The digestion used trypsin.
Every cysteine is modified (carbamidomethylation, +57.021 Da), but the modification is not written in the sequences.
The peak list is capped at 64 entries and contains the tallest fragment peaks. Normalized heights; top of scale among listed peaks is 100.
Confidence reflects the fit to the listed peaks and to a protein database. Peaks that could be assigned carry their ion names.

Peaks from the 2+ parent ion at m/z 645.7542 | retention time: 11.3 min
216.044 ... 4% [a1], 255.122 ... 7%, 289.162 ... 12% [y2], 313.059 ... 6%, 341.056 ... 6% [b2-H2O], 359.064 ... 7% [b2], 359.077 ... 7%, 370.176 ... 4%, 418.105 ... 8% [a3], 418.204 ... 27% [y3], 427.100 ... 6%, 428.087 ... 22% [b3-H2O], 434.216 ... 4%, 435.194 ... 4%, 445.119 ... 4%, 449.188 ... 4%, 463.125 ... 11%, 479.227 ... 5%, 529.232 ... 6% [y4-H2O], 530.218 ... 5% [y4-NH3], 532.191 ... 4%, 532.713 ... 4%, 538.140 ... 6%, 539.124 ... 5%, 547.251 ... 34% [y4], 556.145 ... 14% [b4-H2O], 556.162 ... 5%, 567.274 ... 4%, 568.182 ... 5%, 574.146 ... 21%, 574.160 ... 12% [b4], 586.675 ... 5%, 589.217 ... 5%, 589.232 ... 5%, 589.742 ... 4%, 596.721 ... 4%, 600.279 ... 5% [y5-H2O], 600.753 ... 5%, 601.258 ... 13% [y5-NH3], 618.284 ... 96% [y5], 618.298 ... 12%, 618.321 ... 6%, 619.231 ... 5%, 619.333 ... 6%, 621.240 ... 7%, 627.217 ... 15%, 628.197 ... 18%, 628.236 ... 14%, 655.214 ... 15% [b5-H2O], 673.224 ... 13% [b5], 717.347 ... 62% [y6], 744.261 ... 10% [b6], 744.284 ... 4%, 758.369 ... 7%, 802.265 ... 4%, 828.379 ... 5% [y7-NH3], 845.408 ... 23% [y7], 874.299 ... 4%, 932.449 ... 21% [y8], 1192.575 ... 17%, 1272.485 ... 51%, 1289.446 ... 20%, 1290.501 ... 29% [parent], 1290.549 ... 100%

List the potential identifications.
1. Y(ph)DSQVAEENR: 99%

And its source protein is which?
mRNA-capping enzyme (RNGTT, O60942), residues 35 to 44.

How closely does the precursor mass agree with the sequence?
That is an error of +1.0 ppm, since the calculated m/z is 645.7535.

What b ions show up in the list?
b2, b4, b5 and b6.

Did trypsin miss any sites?
No missed cleavages.